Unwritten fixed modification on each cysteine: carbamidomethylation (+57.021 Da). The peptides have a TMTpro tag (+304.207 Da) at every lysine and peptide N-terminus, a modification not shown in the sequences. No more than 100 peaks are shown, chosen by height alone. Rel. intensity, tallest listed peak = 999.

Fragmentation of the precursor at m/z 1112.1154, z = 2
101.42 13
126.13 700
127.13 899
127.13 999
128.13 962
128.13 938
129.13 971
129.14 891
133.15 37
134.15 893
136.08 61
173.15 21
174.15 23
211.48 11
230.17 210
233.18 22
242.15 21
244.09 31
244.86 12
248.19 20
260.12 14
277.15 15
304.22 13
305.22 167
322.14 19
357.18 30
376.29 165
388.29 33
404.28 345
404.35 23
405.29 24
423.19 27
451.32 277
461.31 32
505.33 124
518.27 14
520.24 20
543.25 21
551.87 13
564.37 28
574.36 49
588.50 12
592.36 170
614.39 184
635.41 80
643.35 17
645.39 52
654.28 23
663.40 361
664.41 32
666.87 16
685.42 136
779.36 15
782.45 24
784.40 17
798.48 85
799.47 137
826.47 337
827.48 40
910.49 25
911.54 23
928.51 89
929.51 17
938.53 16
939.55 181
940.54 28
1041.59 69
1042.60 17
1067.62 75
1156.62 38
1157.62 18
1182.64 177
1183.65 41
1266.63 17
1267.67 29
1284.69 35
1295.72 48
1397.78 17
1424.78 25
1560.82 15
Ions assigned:
ion	m/z
y1+	451.32
y2+	614.39
y3+	685.42
y4+	799.47
y5+	928.51
y6+	1041.59
y7+	1156.62
y8+	1284.69
y10+	1560.82
b1+	404.28
b2+	505.33
b3+	592.36
b4+	663.40
b5+	826.47
b6+	939.55
b8+	1182.64
b9+	1295.72
y4-NH3+	782.45
y5-H2O+	910.49
b3-H2O+	574.36
b4-H2O+	645.39
a1+	376.29
a3+	564.37
a4+	635.41
a5+	798.48
int(LQ)	242.15
int(QD)	244.09
int(TSA)	260.12
int(YL)	277.15
int(SAY)	322.14
int(LQD)	357.18
int(TSAY)	423.19
int(YLQD)	520.24
immonium Y	136.08
tag ion	305.22
reporter	126.13
reporter	127.13
reporter	127.13
reporter	128.13
reporter	128.13
reporter	129.13
reporter	129.14
reporter	133.15
reporter	134.15
b1+ 13C	405.29
b4+ 13C	664.41
y5+ 13C	929.51
y7+ 13C	1157.62
b8+ 13C	1183.65
Rank 1: VTSAYLQDIENAYK
ID confidence: confident, 99%
Mods: only the fixed ones
Molecular formula: C88[13C]14H161N19[15N]4O31
Source protein: NADH dehydrogenase [ubiquinone] 1 alpha subcomplex subunit 10, mitochondrial (Ndufa10, Q99LC3)
Organism: Mus musculus
Neutral mass: 2222.216 Da

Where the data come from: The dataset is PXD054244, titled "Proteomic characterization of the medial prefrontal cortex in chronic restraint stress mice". The sample was obtained from Mus musculus. Chronic restraint stress was used to model depression in mice, and proteins of the medial prefrontal cortex were compared between stressed and control mice by TMT-labelled quantitative proteomics. Differential proteins were analysed for functional enrichment, pointing to synaptic function, autophagy and Wnt2b/beta-catenin signalling. Recorded for this sample: material: medial prefrontal cortex. Digestion of the proteins employed trypsin. Acquisition instrument: Orbitrap Fusion Lumos.